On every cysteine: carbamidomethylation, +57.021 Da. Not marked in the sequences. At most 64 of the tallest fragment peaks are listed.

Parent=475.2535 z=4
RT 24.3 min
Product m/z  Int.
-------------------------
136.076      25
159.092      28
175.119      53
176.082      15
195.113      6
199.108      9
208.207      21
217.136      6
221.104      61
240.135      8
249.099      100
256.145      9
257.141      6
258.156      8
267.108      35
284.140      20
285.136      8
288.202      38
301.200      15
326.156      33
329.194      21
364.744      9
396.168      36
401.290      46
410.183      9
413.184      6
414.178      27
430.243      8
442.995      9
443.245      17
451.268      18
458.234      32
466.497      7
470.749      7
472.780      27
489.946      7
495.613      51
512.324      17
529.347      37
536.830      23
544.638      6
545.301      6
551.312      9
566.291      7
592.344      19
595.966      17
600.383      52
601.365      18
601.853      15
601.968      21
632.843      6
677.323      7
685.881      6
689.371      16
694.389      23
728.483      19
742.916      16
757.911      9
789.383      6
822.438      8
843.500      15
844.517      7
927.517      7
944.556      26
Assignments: b2-H2O 249.099, y1 175.119, y5 600.383, y12^3+ 495.613, y3 401.290, y2 288.202, y4 529.347, b3-H2O 396.168, b2 267.108, immonium W 159.092, y8^2+ 472.780, b3 414.178, y8 944.556, y9^2+ 536.830, y11^2+ 694.389, int(PW) 284.140, y6 728.483, y10-H2O^2+ 592.344, y4-NH3 512.324, y14^4+ isotope 443.245, y12^2+ 742.916, y7 843.500, y6^2+ 364.744, int(PW-CO) 256.145, y14^4+ 442.995, int(HF) 285.136, y8-NH3 927.517, prec-H2O^4+ 470.749, y11-NH3^2+ 685.881, int(PWE) 413.184, y13^3+ 544.638, int(HF-CO) 257.141
Candidates, best first:
* EHFPWEKTDKAQLLR (99%)
Chemical formula: C87H132N24O24 | Monoisotopic mass: 1896.9846 Da | Error: +0.1 ppm | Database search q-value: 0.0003 | Measured neutral mass: 1896.985 Da | Order not fixed by the main ion series: W5-E6

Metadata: The peptides come from proteins digested with trypsin. MS2 spectra: HCD, acquired on Q Exactive.